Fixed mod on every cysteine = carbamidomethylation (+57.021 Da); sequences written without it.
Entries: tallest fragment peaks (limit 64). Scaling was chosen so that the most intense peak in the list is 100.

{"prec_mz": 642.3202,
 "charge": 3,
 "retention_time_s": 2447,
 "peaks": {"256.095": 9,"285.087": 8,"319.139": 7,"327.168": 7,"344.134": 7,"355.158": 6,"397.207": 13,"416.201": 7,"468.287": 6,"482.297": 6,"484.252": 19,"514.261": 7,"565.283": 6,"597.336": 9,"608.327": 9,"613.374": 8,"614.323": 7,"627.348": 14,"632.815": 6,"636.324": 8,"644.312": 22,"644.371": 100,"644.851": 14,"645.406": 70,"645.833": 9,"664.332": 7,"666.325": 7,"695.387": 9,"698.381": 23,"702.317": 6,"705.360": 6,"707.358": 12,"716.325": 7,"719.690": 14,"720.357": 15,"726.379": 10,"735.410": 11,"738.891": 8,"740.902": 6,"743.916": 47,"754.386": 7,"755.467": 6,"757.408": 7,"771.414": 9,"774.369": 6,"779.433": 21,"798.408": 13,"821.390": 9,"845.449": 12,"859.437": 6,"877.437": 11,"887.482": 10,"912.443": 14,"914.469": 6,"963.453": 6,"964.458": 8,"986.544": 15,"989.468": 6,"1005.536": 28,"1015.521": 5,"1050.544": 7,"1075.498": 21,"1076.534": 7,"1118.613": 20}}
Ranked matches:
- RIEDIAFSTANQQFER: 90%
Modified residues: none | Formula: C83H129N25O28 | Theoretical neutral mass: 1923.9439 Da | Share of listed intensity explained: 10% | Backbone bonds with an ion: 5 of 15 | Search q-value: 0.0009 | Residues whose order the peaks leave open: R1-D4, S8-A10, N11-R16
Identified fragments:
m/z 514.26: b4
m/z 627.35: b5
m/z 636.32: prec-H2O+++
m/z 698.38: b6
m/z 821.39: y6
m/z 845.45: b7
m/z 914.47: b8-H2O
m/z 1015.52: b9-H2O

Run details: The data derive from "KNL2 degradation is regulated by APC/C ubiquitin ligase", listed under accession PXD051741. Derived from Arabidopsis thaliana. Conditions of this sample: extract: IgG bead affinity purification, in-gel tryptic digest. The proteins had been digested by trypsin. Measured on maXis.